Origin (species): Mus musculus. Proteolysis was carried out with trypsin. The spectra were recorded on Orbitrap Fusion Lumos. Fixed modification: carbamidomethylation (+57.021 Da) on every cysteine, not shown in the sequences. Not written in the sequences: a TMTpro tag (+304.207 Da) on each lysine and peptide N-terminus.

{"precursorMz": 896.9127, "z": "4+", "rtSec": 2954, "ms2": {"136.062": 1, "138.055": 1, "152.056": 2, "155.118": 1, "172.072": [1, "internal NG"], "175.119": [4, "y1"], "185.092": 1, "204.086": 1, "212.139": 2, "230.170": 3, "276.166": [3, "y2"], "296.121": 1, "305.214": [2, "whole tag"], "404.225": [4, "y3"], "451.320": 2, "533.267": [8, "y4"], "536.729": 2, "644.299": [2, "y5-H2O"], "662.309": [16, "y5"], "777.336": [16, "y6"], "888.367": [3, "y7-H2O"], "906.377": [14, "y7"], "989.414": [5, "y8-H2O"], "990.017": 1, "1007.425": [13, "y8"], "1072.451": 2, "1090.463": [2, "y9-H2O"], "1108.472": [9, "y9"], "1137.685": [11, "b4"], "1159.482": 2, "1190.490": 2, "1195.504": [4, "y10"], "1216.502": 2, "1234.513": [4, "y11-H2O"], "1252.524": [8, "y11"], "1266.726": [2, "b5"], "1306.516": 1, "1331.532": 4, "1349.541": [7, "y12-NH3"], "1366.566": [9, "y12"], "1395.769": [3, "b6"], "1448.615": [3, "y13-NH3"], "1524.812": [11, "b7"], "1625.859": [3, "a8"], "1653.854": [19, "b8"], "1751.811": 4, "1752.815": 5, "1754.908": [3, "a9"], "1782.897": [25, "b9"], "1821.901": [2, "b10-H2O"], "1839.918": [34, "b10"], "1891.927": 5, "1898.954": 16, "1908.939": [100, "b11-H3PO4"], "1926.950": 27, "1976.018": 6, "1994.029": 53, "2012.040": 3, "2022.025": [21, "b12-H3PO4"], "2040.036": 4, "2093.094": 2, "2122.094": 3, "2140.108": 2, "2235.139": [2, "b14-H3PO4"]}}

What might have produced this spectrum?
KREDEEEEEGS(ph)IVNGSTTEDEEQTR
Confidence: 99%

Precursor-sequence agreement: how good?
Against the calculated m/z of 896.9147, the error is -2.2 ppm.

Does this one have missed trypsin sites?
2, after K1 and R2.

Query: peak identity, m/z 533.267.
The annotation at m/z 533.267 is y4, which stands for the last 4 residues (EQTR), charge 1+.

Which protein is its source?
Nexilin (Nexn, Q7TPW1), residues 485 to 509.